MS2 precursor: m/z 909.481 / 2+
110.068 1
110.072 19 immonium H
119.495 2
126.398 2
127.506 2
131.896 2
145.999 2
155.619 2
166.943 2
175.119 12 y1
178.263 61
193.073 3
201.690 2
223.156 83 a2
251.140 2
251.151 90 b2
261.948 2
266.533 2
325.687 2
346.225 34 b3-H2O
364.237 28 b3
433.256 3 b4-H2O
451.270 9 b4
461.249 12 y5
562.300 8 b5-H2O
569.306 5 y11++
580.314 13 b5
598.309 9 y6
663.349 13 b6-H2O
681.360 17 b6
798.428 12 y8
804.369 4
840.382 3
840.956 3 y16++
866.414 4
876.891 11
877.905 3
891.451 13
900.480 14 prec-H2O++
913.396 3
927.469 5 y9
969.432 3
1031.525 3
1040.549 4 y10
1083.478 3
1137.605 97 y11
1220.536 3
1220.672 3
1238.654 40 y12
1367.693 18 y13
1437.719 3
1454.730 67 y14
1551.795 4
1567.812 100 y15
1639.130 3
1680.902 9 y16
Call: HIISETPIETVHGGATR
How sure: almost certain, 99%
Alternative assignments: nothing close
Formula: C78H128N24O26
Monoisotopic mass: 1816.9432 Da
Matched intensity: 82%
Bond coverage: 12 of 16
From protein: Bifunctional enzyme IspD/IspF (ispDF, Q2K8V5)
Organism: Rhizobium etli
Observed mass: 1816.947 Da

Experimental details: Species of origin: Rhizobium etli CFN 42. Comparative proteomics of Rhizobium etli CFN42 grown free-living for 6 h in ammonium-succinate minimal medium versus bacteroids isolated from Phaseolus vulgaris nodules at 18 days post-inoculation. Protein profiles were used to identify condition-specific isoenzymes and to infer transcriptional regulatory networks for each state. Digested with trypsin. Spectra were acquired by HCD fragmentation; the instrument was LTQ.